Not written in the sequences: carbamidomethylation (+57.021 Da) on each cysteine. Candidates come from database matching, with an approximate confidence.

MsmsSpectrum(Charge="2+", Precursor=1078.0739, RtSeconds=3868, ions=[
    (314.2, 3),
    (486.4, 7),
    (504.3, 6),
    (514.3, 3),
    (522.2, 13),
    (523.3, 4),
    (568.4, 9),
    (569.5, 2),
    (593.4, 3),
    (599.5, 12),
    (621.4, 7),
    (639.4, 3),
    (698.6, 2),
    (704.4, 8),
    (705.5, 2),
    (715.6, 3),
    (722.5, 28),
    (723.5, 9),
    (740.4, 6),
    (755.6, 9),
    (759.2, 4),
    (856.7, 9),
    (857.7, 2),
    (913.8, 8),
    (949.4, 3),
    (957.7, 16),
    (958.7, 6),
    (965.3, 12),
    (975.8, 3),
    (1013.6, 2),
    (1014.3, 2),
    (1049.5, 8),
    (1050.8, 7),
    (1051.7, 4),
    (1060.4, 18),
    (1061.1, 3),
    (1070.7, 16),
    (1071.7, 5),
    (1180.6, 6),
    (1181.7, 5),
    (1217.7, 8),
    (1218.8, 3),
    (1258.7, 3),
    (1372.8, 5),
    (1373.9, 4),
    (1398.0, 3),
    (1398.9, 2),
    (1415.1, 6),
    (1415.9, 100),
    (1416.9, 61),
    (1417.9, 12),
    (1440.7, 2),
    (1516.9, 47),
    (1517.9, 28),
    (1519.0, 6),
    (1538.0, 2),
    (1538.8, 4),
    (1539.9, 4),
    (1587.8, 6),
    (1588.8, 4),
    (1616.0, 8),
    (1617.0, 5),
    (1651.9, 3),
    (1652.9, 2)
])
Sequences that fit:
- EPPTDVTPTFLTTGVLSTLR[Label:13C(6)15N(4)], 0.99
Chemical formula: C90[13C]6H157N19[15N]4O32
Share of listed intensity explained: 75%
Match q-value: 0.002
From protein: GMP synthase [glutamine-hydrolyzing] (GMPS, P49915)
Location: 570-589
Protein's organism: Homo sapiens
Assignments: {"y4": 486.4, "b5-H2O": 522.2, "y5": 599.5, "b6-H2O": 621.4, "b6": 639.4, "y6": 698.6, "b7-H2O": 722.5, "b7-H2O 13C": 723.5, "b7": 740.4, "y7": 755.6, "y14^2+": 759.2, "y8": 856.7, "y8 13C": 857.7, "y9": 957.7, "y9 13C": 958.7, "y18^2+": 965.3, "y19^2+": 1013.6, "y10": 1070.7, "y10 13C": 1071.7, "b11-H2O": 1180.6, "b11-H2O 13C": 1181.7, "y11": 1217.7, "y11 13C": 1218.8, "a13": 1372.8, "y13-H2O": 1398.0, "y13": 1415.9, "y13 13C": 1416.9, "y14": 1516.9, "y14 13C": 1517.9, "b15-H2O": 1538.8, "y15": 1616.0, "y15 13C": 1617.0, "b16-H2O": 1651.9, "b16-H2O 13C": 1652.9}

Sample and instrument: Taxon: Homo sapiens. Enzymatic digestion was performed using trypsin. Fragmentation was carried out by CID, with LTQ Orbitrap Velos as the instrument. Fragment m/z values are accurate only to about 0.5.